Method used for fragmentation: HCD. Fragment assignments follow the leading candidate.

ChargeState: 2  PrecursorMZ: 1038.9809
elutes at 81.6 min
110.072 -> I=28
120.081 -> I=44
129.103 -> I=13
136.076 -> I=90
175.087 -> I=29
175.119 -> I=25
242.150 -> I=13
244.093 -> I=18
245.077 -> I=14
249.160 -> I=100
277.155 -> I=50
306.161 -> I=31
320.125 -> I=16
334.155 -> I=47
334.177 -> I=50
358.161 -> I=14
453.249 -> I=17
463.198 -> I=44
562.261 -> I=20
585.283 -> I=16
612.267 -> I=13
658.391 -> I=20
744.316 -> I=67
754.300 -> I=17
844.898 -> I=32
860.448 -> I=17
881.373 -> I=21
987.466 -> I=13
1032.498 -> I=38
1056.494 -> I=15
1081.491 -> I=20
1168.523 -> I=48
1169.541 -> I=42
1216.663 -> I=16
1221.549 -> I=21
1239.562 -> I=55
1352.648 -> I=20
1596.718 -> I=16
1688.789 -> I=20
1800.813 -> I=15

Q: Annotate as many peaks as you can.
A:
m/z 744.316: y7
m/z 881.373: y8 +H
m/z 1081.491: y10 +SL
m/z 1168.523: y11 +S
m/z 1239.562: y12 +A
m/z 1352.648: y13 +L
m/z 1596.718: y15 +DE
m/z 1800.813: y17 +GF
m/z 277.155: b2 +YL
m/z 334.177: b3 +G
m/z 244.093: y2-H2O
m/z 245.077: y2-NH3
m/z 1221.549: y12-H2O
m/z 249.160: a2
m/z 320.125: internal GFD
m/z 358.161: internal DEL
m/z 612.267: internal PAQDAE
m/z 110.072: imm H
m/z 120.081: imm F
m/z 136.076: imm Y

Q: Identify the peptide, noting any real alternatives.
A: YLGFDELASSLHPAQDAEN, near certain

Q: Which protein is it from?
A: Probable ATP-dependent RNA helicase DDX60 (DDX60, Q8IY21), residues 701 to 719.

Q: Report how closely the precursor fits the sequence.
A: The theoretical value, m/z 1038.9791, yields a relative error of +1.7 ppm.

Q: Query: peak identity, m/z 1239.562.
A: Identity of m/z 1239.562: y12 - the last 12 residues (ASSLHPAQDAEN), charge 1+.

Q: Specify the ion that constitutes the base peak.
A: m/z 249.160, ion a2, the first 2 residues (YL), charge 1+, minus CO.